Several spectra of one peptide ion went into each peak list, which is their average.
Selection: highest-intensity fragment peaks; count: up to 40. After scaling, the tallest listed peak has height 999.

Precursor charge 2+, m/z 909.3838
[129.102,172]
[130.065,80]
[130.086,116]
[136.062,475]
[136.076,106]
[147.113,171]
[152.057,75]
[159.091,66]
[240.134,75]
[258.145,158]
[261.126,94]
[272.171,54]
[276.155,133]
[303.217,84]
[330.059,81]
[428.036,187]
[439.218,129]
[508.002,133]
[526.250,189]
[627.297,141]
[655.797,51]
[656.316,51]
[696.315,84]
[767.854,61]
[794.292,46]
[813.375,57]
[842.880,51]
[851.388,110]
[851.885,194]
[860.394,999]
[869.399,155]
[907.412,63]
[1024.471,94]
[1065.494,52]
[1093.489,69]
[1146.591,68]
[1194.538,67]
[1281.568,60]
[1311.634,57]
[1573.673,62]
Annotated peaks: y1 147.113; y2 276.155; y3 439.218; y4 526.250; y5 627.297; y6 813.375; y8 1024.471; b7 794.292; y1-H2O 129.102; y1-NH3 130.086; y2-H2O 258.145; y13-H3PO4++ 767.854; b7-H3PO4 696.315; b9-H3PO4 907.412; b10-H3PO4 1093.489; b11-H3PO4 1194.538; b12-H3PO4 1281.568; b14-H3PO4 1573.673; precursor-H3PO4++ 860.394; Y immonium 136.076; W immonium 159.091
Best match: ANNS(+79.97)GRNPNWTSYEK, 99%
Modifications: phosphorylation on S4
Chemical formula: C73H109N24O29P
Backbone bonds with an ion: 7 of 14
Source protein: Serine/threonine kinase YeaG (yeaG, P0ACY3)
Protein positions: 565-579
Organism: Escherichia coli
Stretches of unproven order: A1-N7, P8-N9

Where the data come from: The sample originates from Escherichia coli. These are HCD spectra.